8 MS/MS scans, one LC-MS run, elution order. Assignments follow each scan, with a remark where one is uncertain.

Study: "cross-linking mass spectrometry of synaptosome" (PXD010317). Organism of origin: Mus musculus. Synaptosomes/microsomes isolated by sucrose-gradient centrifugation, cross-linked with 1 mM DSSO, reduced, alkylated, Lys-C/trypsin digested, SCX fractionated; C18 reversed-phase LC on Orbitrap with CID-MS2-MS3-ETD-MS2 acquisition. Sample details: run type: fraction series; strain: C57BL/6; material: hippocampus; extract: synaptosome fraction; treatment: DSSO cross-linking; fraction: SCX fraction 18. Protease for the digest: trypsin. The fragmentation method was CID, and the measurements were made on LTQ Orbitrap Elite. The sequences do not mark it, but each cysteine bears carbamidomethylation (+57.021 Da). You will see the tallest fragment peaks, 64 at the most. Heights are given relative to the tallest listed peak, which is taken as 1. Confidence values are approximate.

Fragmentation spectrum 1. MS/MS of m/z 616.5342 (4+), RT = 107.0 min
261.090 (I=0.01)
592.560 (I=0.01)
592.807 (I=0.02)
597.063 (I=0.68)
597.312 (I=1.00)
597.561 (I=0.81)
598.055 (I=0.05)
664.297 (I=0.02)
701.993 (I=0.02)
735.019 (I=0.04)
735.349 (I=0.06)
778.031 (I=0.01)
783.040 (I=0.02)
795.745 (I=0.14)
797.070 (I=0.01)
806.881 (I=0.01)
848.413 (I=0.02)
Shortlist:
  MEVLFACAEALHAHGYSNEASR, 0.60
  another sequence or form, 0.40
What each peak is: 261.090 (b2) | 664.297 (y18^3) | 701.993 (y19^3) | 735.019 (y20^3) | 735.349 (y20^3 13C) | 778.031 (y21^3) | 806.881 (y15^2)

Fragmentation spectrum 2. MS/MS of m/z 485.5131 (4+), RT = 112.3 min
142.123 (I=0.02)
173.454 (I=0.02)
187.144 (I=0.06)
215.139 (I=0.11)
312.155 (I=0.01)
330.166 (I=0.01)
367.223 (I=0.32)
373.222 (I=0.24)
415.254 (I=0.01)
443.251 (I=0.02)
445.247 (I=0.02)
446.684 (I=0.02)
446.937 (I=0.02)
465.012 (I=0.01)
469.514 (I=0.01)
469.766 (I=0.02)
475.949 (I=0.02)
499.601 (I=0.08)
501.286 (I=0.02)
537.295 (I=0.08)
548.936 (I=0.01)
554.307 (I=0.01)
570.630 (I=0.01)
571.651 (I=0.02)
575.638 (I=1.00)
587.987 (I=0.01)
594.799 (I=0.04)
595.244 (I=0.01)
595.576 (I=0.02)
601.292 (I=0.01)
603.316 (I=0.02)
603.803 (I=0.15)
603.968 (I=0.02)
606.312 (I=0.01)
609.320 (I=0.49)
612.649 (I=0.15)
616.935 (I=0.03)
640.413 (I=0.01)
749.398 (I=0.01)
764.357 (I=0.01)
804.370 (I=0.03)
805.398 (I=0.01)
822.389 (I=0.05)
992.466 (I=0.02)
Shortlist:
  ITDLYTDLRDGRM(ox)LIK, 0.99
What each peak is: 187.144 (y3^2) | 215.139 (b2) | 312.155 (b3-H2O) | 330.166 (b3) | 367.223 (y6^2) | 373.222 (y9^3) | 415.254 (a4) | 443.251 (b4) | 445.247 (y11^3) | 469.514 (p-CH4SO^4) | 469.766 (p-CH4SO^4 13C) | 499.601 (y12^3) | 537.295 (y13^3) | 575.638 (y14^3) | 594.799 (b10-H2O^2) | 603.803 (b10^2) | 606.312 (b5) | 609.320 (y15^3) | 804.370 (b7-H2O) | 822.389 (b7)

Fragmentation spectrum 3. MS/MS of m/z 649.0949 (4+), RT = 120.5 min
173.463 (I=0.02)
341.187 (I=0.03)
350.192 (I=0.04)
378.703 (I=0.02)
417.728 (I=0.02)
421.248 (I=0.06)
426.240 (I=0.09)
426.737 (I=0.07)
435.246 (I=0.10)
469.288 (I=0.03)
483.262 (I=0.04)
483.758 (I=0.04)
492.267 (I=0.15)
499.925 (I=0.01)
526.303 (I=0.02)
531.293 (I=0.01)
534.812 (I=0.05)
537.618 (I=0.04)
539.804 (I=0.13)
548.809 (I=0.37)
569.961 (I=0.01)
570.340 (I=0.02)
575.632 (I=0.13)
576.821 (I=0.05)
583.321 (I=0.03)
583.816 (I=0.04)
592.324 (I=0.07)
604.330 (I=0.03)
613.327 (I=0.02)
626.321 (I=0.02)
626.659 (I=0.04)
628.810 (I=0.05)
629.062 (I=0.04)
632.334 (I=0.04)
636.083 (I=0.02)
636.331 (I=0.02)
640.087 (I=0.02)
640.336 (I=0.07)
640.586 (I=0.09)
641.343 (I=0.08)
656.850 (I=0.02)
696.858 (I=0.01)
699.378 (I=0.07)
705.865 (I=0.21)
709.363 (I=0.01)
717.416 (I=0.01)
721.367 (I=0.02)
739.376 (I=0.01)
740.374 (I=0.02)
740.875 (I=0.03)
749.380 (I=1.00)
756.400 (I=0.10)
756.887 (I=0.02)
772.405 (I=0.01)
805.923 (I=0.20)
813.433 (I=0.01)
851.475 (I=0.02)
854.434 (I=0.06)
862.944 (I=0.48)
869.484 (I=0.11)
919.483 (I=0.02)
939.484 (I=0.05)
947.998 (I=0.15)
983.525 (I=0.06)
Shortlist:
  IRAQTEGINISEEALNHLGEIGTK, 0.99
What each peak is: 341.187 (b6-H2O^2) | 350.192 (b6^2) | 378.703 (b7^2) | 426.240 (b8-H2O^2) | 426.737 (b8-NH3^2) | 435.246 (b8^2) | 469.288 (b4) | 483.262 (b9-H2O^2) | 483.758 (b9-NH3^2) | 492.267 (b9^2) | 499.925 (y14^3) | 537.618 (y15^3) | 539.804 (b10-H2O^2) | 548.809 (b10^2) | 570.340 (b5) | 575.632 (y16^3) | 576.821 (y11^2) | 583.321 (b11-H2O^2) | 583.816 (b11-NH3^2) | 592.324 (b11^2) | 604.330 (y6) | 613.327 (y17^3) | 626.321 (b17^3) | 626.659 (b17^3 13C) | 632.334 (y18^3) | 641.343 (y12^2) | 656.850 (b12^2) | 696.858 (y13-H2O^2) | 699.378 (b6) | 705.865 (y13^2) | 717.416 (y7) | 721.367 (b13^2) | 739.376 (b7-NH3) | 740.374 (y14-H2O^2) | 740.875 (y14-NH3^2) | 749.380 (y14^2) | 756.400 (b7) | 756.887 (b14^2) | 805.923 (y15^2) | 813.433 (b15^2) | 851.475 (b8-H2O) | 854.434 (y16-NH3^2) | 862.944 (y16^2) | 869.484 (b8) | 919.483 (y17^2) | 939.484 (y18-NH3^2) | 947.998 (y18^2) | 983.525 (b9)

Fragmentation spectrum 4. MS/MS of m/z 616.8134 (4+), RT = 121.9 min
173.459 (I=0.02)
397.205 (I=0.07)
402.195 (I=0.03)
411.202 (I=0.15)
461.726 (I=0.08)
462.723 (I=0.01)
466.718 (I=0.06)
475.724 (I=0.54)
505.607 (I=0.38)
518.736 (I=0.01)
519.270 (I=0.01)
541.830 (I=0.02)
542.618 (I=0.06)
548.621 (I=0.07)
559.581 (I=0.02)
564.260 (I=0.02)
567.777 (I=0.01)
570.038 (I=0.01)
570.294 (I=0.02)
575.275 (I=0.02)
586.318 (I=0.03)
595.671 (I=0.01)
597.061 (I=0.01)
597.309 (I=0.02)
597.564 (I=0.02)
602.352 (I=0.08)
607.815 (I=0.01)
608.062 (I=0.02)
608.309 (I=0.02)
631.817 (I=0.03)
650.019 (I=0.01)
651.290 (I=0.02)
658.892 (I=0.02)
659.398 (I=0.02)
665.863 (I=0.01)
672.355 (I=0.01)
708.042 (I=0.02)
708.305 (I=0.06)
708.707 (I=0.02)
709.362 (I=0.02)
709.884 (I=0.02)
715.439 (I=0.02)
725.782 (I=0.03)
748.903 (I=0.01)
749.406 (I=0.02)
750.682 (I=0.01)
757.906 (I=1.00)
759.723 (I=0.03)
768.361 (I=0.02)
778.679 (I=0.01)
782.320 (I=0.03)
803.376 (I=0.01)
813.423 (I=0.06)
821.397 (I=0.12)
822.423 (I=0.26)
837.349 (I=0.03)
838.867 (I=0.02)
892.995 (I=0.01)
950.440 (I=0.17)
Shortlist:
  FRMESGIEPSVDLETLDERIK, 0.90
What each peak is: 402.195 (b7-H2O^2) | 411.202 (b7^2) | 466.718 (b8-H2O^2) | 475.724 (b8^2) | 505.607 (y13^3) | 548.621 (y14^3) | 564.260 (b4) | 586.318 (y15^3) | 607.815 (y10-NH3^2) | 651.290 (b5) | 665.863 (y11^2) | 748.903 (y13-H2O^2) | 749.406 (y13-H2O^2 13C) | 757.906 (y13^2) | 813.423 (y14-H2O^2) | 821.397 (b7) | 822.423 (y14^2) | 950.440 (b8)

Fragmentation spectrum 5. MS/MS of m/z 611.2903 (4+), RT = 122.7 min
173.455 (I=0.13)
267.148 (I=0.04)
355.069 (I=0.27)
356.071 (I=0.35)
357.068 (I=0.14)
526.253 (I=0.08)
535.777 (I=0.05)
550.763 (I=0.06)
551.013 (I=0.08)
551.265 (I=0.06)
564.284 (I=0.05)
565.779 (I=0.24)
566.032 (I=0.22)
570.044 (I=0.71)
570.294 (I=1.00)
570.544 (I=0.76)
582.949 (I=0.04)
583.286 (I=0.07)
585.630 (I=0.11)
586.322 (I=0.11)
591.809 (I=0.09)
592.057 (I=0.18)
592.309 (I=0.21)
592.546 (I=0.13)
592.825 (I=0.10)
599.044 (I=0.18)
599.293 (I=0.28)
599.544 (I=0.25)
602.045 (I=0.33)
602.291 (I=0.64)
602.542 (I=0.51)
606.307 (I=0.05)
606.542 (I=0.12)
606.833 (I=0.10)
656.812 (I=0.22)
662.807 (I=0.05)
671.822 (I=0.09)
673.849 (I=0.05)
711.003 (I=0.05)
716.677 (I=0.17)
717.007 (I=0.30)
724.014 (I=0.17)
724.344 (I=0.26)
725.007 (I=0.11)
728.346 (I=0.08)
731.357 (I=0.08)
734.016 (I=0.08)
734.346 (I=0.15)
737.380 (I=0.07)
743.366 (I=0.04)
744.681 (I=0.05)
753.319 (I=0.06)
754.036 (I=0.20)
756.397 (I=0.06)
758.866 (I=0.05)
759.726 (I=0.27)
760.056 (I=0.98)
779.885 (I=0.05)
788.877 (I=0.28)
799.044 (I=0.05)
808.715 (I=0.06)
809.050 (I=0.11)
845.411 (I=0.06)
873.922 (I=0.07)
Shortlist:
  FFSANEGLDDYLEAREGMHLK, 0.90
What each peak is: 267.148 (a2) | 526.253 (y13^3) | 535.777 (y9^2) | 582.949 (y15^3) | 583.286 (y15^3 13C) | 592.309 (y10^2) | 673.849 (y11^2) | 716.677 (y19^3) | 717.007 (y19^3 13C) | 731.357 (y12^2) | 753.319 (b7) | 788.877 (y13^2) | 845.411 (y14^2) | 873.922 (y15^2)

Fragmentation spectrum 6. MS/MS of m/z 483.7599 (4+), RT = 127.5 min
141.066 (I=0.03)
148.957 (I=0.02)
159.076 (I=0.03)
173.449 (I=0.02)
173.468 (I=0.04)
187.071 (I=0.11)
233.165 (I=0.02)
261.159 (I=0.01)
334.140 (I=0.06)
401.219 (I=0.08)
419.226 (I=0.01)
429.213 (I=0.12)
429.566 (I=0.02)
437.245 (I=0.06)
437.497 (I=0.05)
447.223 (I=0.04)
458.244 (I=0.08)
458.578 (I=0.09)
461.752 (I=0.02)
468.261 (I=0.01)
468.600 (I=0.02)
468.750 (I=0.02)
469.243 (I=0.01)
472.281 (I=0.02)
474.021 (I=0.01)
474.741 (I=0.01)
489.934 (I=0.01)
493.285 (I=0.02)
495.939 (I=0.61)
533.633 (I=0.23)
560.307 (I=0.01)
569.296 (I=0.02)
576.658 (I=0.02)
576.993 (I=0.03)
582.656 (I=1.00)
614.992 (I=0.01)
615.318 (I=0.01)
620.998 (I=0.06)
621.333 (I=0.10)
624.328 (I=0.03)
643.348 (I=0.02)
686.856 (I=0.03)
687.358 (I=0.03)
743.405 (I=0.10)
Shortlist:
  ADFILSYHPPIFRPMK, 0.90
What each peak is: 159.076 (a2) | 187.071 (b2) | 233.165 (int(FI-CO)) | 261.159 (int(FI)) | 334.140 (b3) | 419.226 (a4) | 429.213 (b4-H2O) | 437.245 (y14^4) | 437.497 (y14^4 13C) | 447.223 (b4) | 458.244 (y11^3) | 458.578 (y11^3 13C) | 493.285 (y8^2) | 495.939 (y12^3) | 533.633 (y13^3) | 560.307 (b5) | 582.656 (y14^3) | 620.998 (y15^3) | 621.333 (y15^3 13C) | 643.348 (y10^2) | 686.856 (y11^2) | 687.358 (y11^2 13C) | 743.405 (y12^2)

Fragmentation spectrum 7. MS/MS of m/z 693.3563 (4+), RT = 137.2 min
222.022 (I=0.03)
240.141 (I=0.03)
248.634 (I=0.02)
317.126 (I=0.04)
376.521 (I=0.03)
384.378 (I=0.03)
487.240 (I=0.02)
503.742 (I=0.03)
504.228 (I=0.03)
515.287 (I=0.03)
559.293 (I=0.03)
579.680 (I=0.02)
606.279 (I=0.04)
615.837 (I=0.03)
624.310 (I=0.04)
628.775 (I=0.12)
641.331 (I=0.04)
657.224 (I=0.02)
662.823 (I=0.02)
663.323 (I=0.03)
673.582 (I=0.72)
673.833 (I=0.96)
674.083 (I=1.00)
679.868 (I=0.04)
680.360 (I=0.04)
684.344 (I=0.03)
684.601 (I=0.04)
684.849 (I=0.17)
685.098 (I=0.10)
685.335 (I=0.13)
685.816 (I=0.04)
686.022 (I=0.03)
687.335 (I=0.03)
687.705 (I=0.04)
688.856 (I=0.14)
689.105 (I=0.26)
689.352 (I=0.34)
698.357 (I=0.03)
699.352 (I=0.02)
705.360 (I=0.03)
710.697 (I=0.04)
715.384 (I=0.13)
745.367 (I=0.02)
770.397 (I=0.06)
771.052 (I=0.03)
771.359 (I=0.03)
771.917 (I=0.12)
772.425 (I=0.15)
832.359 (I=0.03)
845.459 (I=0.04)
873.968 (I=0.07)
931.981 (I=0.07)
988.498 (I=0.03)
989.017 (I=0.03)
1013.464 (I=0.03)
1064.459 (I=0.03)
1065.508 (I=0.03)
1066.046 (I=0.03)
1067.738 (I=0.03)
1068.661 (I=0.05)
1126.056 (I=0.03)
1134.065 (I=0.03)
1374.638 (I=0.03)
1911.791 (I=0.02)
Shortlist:
  QNREIGPNDGFLAQLCQLNDRLAK, 0.90
What each peak is: 503.742 (b9-H2O^2) | 504.228 (b9-NH3^2) | 559.293 (y9^2) | 606.279 (b11-NH3^2) | 615.837 (y10^2) | 624.310 (b5-NH3) | 641.331 (b5) | 662.823 (b12-NH3^2) | 663.323 (b12-NH3^2 13C) | 679.868 (y11^2) | 688.856 (p-H2O^4) | 689.105 (p-NH3^4) | 689.352 (p-NH3^4 13C) | 698.357 (b6) | 710.697 (y19^3) | 715.384 (y12^2) | 771.917 (y13^2) | 772.425 (y13^2 13C) | 845.459 (y14^2) | 873.968 (y15^2) | 988.498 (y17^2) | 1064.459 (b10-NH3)

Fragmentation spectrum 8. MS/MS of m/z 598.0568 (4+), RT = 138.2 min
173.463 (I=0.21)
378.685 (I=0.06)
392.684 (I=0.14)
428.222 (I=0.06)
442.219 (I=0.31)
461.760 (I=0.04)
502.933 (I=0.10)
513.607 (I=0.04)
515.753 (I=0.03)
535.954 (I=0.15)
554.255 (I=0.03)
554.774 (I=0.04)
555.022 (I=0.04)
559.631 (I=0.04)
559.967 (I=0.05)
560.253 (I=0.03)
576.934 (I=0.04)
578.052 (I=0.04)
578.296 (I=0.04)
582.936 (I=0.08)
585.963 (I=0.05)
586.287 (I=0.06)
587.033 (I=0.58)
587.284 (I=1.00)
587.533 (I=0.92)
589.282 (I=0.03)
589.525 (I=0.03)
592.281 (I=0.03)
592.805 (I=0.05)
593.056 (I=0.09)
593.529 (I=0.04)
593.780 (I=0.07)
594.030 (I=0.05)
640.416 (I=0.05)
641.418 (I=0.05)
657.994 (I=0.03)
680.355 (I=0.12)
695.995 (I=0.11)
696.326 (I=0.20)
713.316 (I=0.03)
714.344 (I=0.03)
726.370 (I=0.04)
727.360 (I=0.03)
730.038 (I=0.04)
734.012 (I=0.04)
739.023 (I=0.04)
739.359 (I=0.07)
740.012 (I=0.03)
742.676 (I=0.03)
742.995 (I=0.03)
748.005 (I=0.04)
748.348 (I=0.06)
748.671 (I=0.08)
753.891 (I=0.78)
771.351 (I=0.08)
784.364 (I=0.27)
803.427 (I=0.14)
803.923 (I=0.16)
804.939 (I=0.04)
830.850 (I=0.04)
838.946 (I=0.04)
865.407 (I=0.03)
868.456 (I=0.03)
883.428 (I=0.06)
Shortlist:
  IHEEFGAVFDQLIAEQTGEKK, 0.60
  another sequence or form, 0.40
What each peak is: 392.684 (b7^2) | 442.219 (b8^2) | 502.933 (y13^3) | 515.753 (b9^2) | 535.954 (y14^3) | 559.631 (y15^3) | 559.967 (y15^3 13C) | 680.355 (y12^2) | 713.316 (b6) | 753.891 (y13^2) | 784.364 (b7) | 803.427 (y14^2) | 803.923 (y14^2 13C) | 838.946 (y15^2) | 883.428 (b8)